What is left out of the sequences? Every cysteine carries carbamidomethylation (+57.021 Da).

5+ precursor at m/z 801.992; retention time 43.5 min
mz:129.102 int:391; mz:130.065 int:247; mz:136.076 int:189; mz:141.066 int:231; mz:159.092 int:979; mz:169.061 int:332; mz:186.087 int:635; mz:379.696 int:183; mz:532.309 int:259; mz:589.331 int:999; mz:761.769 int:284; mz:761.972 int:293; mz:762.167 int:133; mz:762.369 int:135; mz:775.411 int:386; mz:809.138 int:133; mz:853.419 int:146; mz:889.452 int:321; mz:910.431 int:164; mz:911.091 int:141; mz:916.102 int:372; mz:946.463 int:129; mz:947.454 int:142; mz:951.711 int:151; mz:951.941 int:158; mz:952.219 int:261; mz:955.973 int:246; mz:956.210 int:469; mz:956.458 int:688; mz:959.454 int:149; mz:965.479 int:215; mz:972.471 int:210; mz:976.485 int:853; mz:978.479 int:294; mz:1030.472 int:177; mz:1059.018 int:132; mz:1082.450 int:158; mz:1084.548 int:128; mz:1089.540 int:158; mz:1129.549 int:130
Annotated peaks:
y6 532.309
y7 589.331
y8 775.411
y9 889.452
y10 976.485
y19^2 965.479
b2 186.087
y1-H2O 129.102
y8-NH3^2 379.696
y10-NH3 959.454
b2-NH3 169.061
imm W 159.092
Sequence: ANPGTNWGETLKPGPQQNWASKPQDNNVSNWGGAASVK (confidence 0.60)
Precursor neutral mass: 4004.924 Da

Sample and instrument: Organism: Homo sapiens. Experimental condition: strain: HEK293T; medium: DMEM with 10% fetal calf serum and 2 mM glutamine; method: Q Exactive, HCD, label-free. The digestion used trypsin. Which fragmentation method? HCD.